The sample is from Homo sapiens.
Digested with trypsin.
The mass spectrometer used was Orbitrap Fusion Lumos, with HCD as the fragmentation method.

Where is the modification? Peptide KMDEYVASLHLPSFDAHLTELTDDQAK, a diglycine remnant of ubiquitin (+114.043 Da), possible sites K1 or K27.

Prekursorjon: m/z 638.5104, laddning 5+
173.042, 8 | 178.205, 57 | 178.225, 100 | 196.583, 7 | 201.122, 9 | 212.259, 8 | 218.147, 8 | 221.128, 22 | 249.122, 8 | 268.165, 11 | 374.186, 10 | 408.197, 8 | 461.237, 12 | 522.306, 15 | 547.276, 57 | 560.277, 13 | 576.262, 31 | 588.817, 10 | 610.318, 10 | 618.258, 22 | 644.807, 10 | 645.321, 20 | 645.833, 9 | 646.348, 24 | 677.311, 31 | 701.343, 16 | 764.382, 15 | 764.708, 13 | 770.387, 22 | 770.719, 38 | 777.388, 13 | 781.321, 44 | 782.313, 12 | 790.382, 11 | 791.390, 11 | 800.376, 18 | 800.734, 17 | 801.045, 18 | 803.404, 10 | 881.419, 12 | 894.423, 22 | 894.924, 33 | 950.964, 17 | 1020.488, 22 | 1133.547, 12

Supporting ion data: y5 at 576.262, y6 at 677.311 and b5 at 781.321. Fit: K1, not K27. The peptide is K[GG]MDEYVASLHLPSFDAHLTELTDDQAK; the site is K1.

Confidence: secure, 99%
Peak labels:
201.12,y2-NH3
218.15,y2
374.19,b2
461.24,y4
576.26,y5
618.26,b4
644.81,b10++
677.31,y6
701.34,b11++
770.39,y21+++
770.72,y21+++ M+1
781.32,b5
790.38,y7
791.39,y7 M+1
800.38,b20+++
803.40,y22+++
894.42,y16++
894.92,y16++ M+1
950.96,y17++
1020.49,y9
1133.55,y10